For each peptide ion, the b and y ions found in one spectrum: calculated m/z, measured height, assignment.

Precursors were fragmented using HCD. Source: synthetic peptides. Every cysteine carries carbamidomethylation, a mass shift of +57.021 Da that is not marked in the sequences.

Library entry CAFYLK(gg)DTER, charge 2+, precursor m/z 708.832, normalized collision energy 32
1038.5215 = 100 = y7
875.4581 = 85 = y6
1185.5898 = 78 = y8
379.1435 = 76 = b3
232.0750 = 68 = b2
762.3741 = 66 = y5
520.2361 = 30 = y4
405.2092 = 25 = y3
175.1190 = 13 = y1
1256.6270 = 9 = y9
519.7643 = 7 = y7 2+
542.2068 = 7 = b4
438.2327 = 6 = y6 2+
304.1616 = 4 = y2
593.2986 = 4 = y8 2+
655.2908 = 2 = b5

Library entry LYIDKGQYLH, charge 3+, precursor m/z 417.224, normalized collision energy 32
156.0768 = 100 = y1
617.3042 = 41 = y5
860.4261 = 30 = y7
430.7167 = 24 = y7 2+
269.1608 = 19 = y2
373.2032 = 19 = y6 2+
487.2587 = 15 = y8 2+
745.3992 = 15 = y6
432.2242 = 14 = y3
277.1547 = 12 = b2
568.7904 = 7 = y9 2+
818.4407 = 4 = b7
560.2827 = 3 = y4
973.5101 = 2 = y8
981.5040 = 2 = b8

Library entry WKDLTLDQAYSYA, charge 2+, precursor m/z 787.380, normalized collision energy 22
253.1183 = 100 = y2
1234.6102 = 74 = b10
1321.6423 = 62 = b11
340.1503 = 53 = y3
742.8564 = 52 = b12 2+
1071.5470 = 42 = b9
757.4243 = 39 = b6
661.3248 = 37 = b11 2+
503.2137 = 30 = y4
872.4512 = 25 = b7
644.3402 = 23 = b5
1000.5098 = 20 = b8
817.3363 = 19 = y7
543.2925 = 17 = b4
315.1815 = 14 = b2
574.2507 = 14 = y5
702.3093 = 14 = y6
930.4203 = 11 = y8
1031.4680 = 11 = y9
617.8088 = 10 = b10 2+
430.2085 = 6 = b3
536.2771 = 6 = b9 2+